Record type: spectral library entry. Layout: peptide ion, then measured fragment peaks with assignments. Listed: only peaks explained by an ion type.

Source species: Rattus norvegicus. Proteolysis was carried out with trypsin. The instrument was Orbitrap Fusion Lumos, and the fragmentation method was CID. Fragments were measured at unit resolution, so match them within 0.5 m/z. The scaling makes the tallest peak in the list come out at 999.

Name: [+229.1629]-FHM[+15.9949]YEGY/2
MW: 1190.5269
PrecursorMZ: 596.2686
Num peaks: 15
182.07 23 y1
350.15 58 y3-H2O
368.08 23 y3
377.23 25 b1
412.71 169 b4^2
477.22 999 b5^2
505.75 622 b6^2
514.39 223 b2
531.20 49 y4
532.24 20 y4 iso1
587.31 280 parent-H2O^2
661.31 133 b3
678.21 36 y5
824.37 173 b4
953.45 41 b5
Reliability: 0.99

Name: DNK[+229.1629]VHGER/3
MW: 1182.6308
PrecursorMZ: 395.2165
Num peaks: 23
175.17 93 y1
230.15 267 b2
249.73 483 y4^2
294.25 255 b3^2 or b6^3
299.16 114 y5^2
304.19 27 y2
318.93 205 y6^3
356.94 989 y7^3
361.15 658 y3
362.20 100 y3 iso1
389.51 999 parent-H2O^3
412.24 202 b5^2
477.76 114 y6^2
498.18 888 y4
499.14 140 y4 iso1
505.45 147 b7^2
570.32 25 b3-NH3
587.35 478 b3
588.34 97 b3 iso1
597.24 123 y5
598.26 30 y5 iso1
686.42 192 b4
687.39 40 b4 iso1
Reliability: 0.99